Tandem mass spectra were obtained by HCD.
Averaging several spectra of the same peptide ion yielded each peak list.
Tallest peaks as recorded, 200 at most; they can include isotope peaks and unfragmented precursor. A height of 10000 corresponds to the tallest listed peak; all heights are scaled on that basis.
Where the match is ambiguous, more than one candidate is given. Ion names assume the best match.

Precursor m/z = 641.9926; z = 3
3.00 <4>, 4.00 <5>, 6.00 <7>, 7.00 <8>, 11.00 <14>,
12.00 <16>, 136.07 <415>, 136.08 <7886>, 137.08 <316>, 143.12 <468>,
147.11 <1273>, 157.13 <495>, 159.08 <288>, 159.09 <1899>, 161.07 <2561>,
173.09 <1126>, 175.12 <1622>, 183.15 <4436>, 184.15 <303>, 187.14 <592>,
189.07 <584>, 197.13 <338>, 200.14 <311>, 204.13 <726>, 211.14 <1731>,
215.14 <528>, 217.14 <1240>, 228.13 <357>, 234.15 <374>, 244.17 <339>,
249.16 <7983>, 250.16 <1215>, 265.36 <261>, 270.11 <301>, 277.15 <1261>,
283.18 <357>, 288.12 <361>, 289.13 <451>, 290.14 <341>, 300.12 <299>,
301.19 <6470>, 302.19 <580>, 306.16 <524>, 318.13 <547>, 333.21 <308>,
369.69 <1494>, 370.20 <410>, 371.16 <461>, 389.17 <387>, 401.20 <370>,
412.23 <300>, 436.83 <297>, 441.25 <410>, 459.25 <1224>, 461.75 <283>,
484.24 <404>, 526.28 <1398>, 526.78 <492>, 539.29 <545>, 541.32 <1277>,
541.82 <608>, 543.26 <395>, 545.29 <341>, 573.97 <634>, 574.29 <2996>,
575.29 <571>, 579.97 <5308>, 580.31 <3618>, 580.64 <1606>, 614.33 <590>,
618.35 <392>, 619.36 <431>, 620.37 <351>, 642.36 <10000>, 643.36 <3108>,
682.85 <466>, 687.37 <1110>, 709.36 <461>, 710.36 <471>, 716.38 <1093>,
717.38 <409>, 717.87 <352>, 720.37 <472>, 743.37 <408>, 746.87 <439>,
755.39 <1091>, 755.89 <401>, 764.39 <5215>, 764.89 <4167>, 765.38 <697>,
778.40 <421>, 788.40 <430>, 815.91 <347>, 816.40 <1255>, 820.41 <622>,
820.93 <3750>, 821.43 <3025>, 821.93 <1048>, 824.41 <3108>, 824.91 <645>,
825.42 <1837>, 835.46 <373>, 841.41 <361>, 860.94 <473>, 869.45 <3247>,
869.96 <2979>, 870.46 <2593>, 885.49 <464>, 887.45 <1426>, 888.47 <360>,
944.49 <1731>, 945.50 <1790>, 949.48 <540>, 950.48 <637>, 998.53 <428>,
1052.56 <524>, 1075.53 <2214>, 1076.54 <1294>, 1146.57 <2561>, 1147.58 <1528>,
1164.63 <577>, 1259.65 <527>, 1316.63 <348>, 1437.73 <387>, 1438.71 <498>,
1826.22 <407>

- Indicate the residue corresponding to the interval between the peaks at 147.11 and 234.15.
  The gap comes to 87.04. The residue that fits is serine (S), residue mass 87.03.

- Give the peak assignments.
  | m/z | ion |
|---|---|
| 249.16 | a2 |
| 136.08 | immonium Y |
| 869.45 | y7-H2O |
| 824.41 | y15 2+ |
| 870.46 | y7-H2O isotope |
| 1146.57 | y10 |
| 1075.53 | y9 |
| 159.09 | immonium W |
| 945.50 | y8 isotope |
| 944.49 | y8 |
| 1147.58 | y10 isotope |
| 1076.54 | y9 isotope |
| 147.11 | y1 |
| 277.15 | b2 |
| 250.16 | a2 isotope |
| 716.38 | y13 2+ |
| 824.91 | y15 2+ isotope |
| 318.13 | TDT internal |
| 1259.65 | y11 |
| 778.40 | b7 |
| 389.17 | TDTA internal |
| 234.15 | y2 |
| 401.20 | DTAL internal |
| 288.12 | DTA internal |
| 545.29 | y5 |
| 137.08 | immonium Y isotope |
| 333.21 | y3 |
| 270.11 | DTA-H2O internal |
| 300.12 | TDT-H2O internal |

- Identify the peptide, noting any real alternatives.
  YITDTALAMGWRPDVSK
Match confidence: very high, 99%